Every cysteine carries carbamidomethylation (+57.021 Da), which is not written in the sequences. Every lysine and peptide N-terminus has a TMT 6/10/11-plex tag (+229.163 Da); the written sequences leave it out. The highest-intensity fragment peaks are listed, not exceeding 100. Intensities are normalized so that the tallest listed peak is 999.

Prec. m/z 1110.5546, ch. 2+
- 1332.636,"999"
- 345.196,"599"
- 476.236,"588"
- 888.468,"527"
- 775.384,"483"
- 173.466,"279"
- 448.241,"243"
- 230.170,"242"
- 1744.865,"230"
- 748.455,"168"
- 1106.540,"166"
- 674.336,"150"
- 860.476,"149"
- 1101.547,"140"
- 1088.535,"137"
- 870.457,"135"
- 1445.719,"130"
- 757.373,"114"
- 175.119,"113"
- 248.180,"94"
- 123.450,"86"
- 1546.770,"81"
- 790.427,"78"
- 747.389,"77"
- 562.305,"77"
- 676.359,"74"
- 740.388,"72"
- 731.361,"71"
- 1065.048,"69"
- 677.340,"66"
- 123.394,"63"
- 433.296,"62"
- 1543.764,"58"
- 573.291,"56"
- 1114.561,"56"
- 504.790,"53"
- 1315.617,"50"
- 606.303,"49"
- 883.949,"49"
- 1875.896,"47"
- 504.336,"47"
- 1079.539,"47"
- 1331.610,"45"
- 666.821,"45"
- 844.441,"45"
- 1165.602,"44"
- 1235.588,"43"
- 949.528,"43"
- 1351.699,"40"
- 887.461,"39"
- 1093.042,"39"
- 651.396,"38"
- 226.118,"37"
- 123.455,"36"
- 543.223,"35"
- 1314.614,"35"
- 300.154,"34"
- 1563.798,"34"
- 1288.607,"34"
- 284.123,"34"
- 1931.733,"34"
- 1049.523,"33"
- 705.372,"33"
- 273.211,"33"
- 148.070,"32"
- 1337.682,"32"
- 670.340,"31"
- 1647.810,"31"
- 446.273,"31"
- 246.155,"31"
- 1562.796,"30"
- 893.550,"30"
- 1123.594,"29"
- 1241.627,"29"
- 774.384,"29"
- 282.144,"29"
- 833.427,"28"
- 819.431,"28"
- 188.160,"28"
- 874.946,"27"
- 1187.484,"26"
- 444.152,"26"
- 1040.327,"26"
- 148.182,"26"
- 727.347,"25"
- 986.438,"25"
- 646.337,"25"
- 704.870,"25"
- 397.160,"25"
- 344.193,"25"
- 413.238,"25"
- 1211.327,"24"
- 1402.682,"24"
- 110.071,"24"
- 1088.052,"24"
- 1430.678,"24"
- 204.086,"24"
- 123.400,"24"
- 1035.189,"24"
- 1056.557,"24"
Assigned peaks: y(1) +R (175.119); y(2) +A (246.155); y(4) +VT (446.273); y(5) +C (606.303); y(6) +A (677.340); y(7) +L (790.427); y(9) +CV (1049.523); y(10) +G (1106.540); y(11) +E (1235.588); y(12) +P (1332.636); y(12)++ (666.821); y(13) +L (1445.719); y(14) +T (1546.770); y(15) +T (1647.810); y(16) +P (1744.865); y(17) +M (1875.896); b(1) +D (345.196); b(2) +M (476.236); b(3) +P (573.291); b(4) +T (674.336); b(5) +T (775.384); b(6) +L (888.468); b(8) +PE (1114.561); b(10) +GC (1331.610); b(11) +V (1430.678); b(12) +L (1543.764); y(10)-H2O (1088.535); y(12)-H2O (1314.614); y(12)-NH3 (1315.617); b(5)-H2O (757.373); b(6)-H2O (870.457); a(2) (448.241); a(4) (646.337); a(5) (747.389); a(6) (860.476); a(11) (1402.682); p-H2O++ (1101.547); internal-PTT-H2O (282.144); internal-PEG (284.123); internal-PTT (300.154); internal-PTTL (413.238); internal-PEGC (444.152); internal-PEGCV (543.223); cleaved tag (230.170)
Best match: DMPTTLPEGCVLACVTAR, 99%
Monoisotopic mass: 2219.0951 Da; Explained intensity: 71%; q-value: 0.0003; Observed mass: 2219.095 Da

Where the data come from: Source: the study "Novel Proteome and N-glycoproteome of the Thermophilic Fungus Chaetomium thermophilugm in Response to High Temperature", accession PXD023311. The material is from Thermochaetoides thermophila. The sample: strain: CGMCC 3.17990; material: mycelium; medium: CCM medium; time: 3 days growth; temperature: 30, 50 and 55 °C mixed in one TMT set; fraction: 4. Digestion protease: trypsin. Instrument: Q Exactive Plus, HCD.